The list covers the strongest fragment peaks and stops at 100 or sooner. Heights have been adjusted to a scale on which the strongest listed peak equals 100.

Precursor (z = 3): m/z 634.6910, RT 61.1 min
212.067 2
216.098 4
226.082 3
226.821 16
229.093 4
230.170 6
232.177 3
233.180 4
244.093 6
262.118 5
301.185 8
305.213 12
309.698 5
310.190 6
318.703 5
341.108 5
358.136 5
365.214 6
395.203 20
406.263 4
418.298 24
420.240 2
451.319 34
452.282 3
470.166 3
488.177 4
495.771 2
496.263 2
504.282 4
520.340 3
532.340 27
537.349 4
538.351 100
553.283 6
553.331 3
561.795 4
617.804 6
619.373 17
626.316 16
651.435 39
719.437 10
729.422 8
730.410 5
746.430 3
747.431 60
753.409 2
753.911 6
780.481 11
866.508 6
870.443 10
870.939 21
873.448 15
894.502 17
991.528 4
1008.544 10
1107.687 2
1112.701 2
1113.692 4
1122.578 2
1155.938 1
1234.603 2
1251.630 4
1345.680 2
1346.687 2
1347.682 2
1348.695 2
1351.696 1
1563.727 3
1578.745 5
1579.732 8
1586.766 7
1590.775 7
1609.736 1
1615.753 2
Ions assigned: 451.319 = y1 | 538.351 = y2 | 651.435 = y3 | 780.481 = y4 | 418.298 = b1 | 532.340 = b2 | 619.373 = b3 | 747.431 = b4 | 894.502 = b5 | 1008.544 = b6 | 1122.578 = b7 | 1251.630 = b8 | 520.340 = y2-18 | 729.422 = b4-18 | 730.410 = b4-17 | 1234.603 = b8-17 | 1347.682 = b9-17 | 719.437 = a4 | 866.508 = a5 | 216.098 = SQ internal | 226.082 = NE-18 internal | 229.093 = NN internal | 244.093 = NE internal | 262.118 = FN internal | 358.136 = NNE internal | 305.213 = whole tag | 1348.695 = b9-17+i
Match: [TMTpro]-LNSQFNNEISK[TMTpro]
Confidence: 0.99
Elemental formula: C71[13C]14H138N18[15N]4O26 | Calculated monoisotopic mass: 1901.0504 Da | Precursor mass error: +0.4 ppm | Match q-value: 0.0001 | Species: Bdellovibrio bacteriovorus | Neutral mass: 1901.051 Da | Order not shown by the fragments: none

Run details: Sampled organism(s): Bdellovibrio bacteriovorus HD100. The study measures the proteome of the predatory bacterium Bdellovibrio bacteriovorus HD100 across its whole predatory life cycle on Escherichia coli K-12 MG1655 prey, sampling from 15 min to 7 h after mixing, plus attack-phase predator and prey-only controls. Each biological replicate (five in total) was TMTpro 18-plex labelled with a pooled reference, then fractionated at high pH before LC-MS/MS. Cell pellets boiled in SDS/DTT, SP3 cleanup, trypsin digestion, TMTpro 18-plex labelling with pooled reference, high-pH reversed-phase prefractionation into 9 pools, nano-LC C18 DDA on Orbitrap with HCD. Conditions of this sample: strain: HD100 and K-12 MG1655; material: cell pellet; genotype: wild type; medium: Ca/HEPES buffer. Digestion enzyme: trypsin. Tandem mass spectra were obtained on Orbitrap Fusion Lumos.